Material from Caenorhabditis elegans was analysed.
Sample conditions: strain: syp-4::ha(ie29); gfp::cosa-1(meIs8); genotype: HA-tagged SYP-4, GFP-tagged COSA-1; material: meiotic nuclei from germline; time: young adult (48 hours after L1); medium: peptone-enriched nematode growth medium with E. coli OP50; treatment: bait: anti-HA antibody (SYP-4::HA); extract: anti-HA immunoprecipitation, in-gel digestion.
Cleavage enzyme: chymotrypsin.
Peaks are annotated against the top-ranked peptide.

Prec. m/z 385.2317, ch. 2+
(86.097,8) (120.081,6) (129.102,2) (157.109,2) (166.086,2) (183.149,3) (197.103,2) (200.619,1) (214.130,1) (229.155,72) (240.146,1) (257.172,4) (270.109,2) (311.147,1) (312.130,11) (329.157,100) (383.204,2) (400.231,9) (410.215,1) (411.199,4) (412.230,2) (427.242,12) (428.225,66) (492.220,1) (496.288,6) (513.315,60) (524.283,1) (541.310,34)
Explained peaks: imm(L/I) 86.097, b2-NH3 197.103, b2 214.130, y2 229.155, b3-H2O 311.147, b3-NH3 312.130, b3 329.157, a4 400.231, b4-H2O 410.215, b4-NH3 411.199, b4 428.225, a5 513.315, b5-NH3 524.283, b5 541.310
Shortlist:
#1 RGDVLPL - 0.98
Modifications: none
Formula: C34H60N10O10
Precursor mass error: -0.7 ppm
From protein: Large ribosomal subunit protein eL13 (rpl-13, P91128)
Location: 151-157
Organism: Caenorhabditis elegans
Residues the ladder does not order: R1-G2, P6-L7